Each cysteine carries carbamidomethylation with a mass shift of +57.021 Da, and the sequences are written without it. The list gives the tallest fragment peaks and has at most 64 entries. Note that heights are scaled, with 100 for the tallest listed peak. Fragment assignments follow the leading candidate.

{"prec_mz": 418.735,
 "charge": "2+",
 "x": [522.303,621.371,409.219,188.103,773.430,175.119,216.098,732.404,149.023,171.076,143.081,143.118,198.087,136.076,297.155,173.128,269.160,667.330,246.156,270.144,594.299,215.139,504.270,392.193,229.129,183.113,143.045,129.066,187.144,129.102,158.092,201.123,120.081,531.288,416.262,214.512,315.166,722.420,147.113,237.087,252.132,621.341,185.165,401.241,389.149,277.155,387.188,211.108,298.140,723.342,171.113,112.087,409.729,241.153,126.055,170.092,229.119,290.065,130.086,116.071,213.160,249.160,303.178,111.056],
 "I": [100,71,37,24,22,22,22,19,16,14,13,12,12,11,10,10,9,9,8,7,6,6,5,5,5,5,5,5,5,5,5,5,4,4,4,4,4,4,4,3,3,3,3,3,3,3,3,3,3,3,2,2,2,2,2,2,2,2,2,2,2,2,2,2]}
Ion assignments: 175.12 = y1 | 246.16 = y2 | 409.22 = y3 | 522.30 = y4 | 621.37 = y5 | 722.42 = y6 | 216.10 = b2 | 315.17 = b3 | 158.09 = y1-NH3 | 229.13 = y2-NH3 | 392.19 = y3-NH3 | 198.09 = b2-H2O | 297.16 = b3-H2O | 298.14 = b3-NH3 | 188.10 = a2 | 409.73 = parent-H2O²⁺ | 173.13 = int. TV-CO | 183.11 = int. TV-H2O | 185.17 = int. VL-CO | 201.12 = int. TV | 213.16 = int. VL | 249.16 = int. LY-CO | 277.16 = int. LY | 112.09 = Imm-R-NH3 | 136.08 = Imm-Y
Call: NTVLYAR, probability 99%
PTMs: none; Backbone bonds with an ion: 6 of 6; Measured neutral mass: 835.455 Da; Cleavage: one end was not made by the enzyme; Order not fixed by the main ion series: none

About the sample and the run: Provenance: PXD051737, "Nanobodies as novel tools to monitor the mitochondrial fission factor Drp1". Species sampled: Homo sapiens. Conditions of this sample: strain: U2OS; material: cell lysate pull-down (bound fraction); extract: nanotrap immunoprecipitation. The protease here was trypsin. The peptides were measured on Q Exactive HF. Peaks come from MaxQuant's processed lists, in which most multiply charged fragments are given as 1+.